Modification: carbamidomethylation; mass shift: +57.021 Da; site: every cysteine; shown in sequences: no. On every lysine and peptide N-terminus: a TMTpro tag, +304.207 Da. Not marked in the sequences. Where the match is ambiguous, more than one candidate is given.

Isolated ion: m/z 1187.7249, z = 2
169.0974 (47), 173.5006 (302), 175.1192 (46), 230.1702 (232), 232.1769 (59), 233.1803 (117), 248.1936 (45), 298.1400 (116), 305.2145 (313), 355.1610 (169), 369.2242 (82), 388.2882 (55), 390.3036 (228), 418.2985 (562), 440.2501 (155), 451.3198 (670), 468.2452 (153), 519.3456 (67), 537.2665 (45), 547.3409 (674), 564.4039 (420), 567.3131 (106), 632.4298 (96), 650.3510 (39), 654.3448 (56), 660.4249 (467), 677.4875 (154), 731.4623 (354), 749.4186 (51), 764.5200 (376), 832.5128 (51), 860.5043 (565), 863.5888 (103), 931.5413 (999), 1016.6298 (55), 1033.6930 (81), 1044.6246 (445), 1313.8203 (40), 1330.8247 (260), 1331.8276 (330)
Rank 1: IEIAEAIPAEGLVSILK
Reliability: near certain
Formula: C97[13C]14H190N20[15N]4O31
Theoretical neutral mass: 2373.4380 Da
Precursor mass error: -1.2 ppm
Intensity explained: 86%
Bond coverage: 13 of 16
Protein: Consortin, connexin sorting protein (Cnst, A0A8I5ZKG8)
Taxon: Rattus norvegicus
Neutral mass: 2373.435 Da
Assignments: 451.3198 y1 | 564.4039 y2 | 677.4875 y3 | 764.5200 y4 | 863.5888 y5 | 1033.6930 y7 | 1330.8247 y10 | 418.2985 b1 | 547.3409 b2 | 660.4249 b3 | 731.4623 b4 | 860.5043 b5 | 931.5413 b6 | 1044.6246 b7 | 390.3036 a1 | 519.3456 a2 | 632.4298 a3 | 832.5128 a5 | 1016.6298 a7 | 169.0974 int PA | 298.1400 int PAE | 355.1610 int PAEG | 468.2452 int PAEGL | 567.3131 int PAEGLV | 305.2145 tag ion | 1331.8276 y10 M+1

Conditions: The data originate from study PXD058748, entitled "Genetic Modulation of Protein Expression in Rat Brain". The sample was taken from Rattus norvegicus. The sample: material: whole brain. Proteins were subjected to digestion with trypsin. The spectra come from Orbitrap Fusion, and fragmentation was by HCD.